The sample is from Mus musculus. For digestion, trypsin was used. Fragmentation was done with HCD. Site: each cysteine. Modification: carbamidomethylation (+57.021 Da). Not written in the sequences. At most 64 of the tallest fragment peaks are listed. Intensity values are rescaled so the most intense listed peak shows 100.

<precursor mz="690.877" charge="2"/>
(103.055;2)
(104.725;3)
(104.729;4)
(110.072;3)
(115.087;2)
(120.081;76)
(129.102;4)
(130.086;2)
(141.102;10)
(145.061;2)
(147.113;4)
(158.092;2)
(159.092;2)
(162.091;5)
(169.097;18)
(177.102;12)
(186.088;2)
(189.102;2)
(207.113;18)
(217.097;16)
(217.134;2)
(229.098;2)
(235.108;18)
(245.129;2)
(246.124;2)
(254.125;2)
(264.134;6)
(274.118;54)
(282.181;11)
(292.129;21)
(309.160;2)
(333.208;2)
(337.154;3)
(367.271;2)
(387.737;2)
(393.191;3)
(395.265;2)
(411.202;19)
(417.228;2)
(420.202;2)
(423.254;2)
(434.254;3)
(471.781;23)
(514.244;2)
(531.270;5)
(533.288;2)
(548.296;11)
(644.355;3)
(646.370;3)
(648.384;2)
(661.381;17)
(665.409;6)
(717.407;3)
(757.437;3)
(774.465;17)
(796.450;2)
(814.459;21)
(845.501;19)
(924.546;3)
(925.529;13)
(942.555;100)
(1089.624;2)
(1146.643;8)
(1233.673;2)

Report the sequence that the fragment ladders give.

The precursor's neutral mass is 1379.739 Da, given m/z 690.877 and charge 2+.

y fragments, read from the C-terminus, starting with one water and one proton (19.018):
y1 147.113: +128.095 = K
y3 434.254: +287.141 = possibly M + R, or T + W (order not shown)
y4 548.296: +114.042 = N
y5 661.381: +113.085 = L/I
y6 774.465: +113.084 = L/I
y7 845.501: +71.036 = A
y8 942.555: +97.054 = P
y9 1089.624: +147.069 = F
y10 1146.643: +57.019 = G
y11 1233.673: +87.030 = S
Taking the last y ion from MH+ leaves 147.07 = F

With a proton (1.007) as the starting point, the b ladder from the N-terminus reads:
b2 235.108: +234.101 = possibly A + Y, or F + S, or H + P (order not shown)
b3 292.129: +57.021 = G

Result: FSGFPALLN[287.141 Da]K, incomplete where a mass is shown. Read L as L or I.

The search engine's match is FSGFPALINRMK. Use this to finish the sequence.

RM accounts for the 287.141 gap (calc. 287.142).
Peptide mass: 1379.738 Da (calculated).

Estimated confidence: secure, 99%
Peak identities:
ion	m/z
y8	942.555
imm. F	120.081
b3-H2O	274.118
y8 2+	471.781
b3	292.129
y7	845.501
b2	235.108
a2	207.113
int(PA)	169.097
y6	774.465
y5	661.381
b2-H2O	217.097
y8-NH3	925.529
int(PAL)	282.181
y4	548.296
int(PA-CO)	141.102
y10	1146.643
int(PALINR)	665.409
a3	264.134
y4-NH3	531.270
y1-H2O	129.102
y1	147.113
y3	434.254
y5-NH3	644.355
y6-NH3	757.437
y11	1233.673
y6 2+	387.737
int(FP-CO)	217.134
y1-NH3	130.086
y9	1089.624
y7 2+	423.254
int(SG)	145.061
int(PALI)	395.265
int(FP)	245.129
y3-NH3	417.228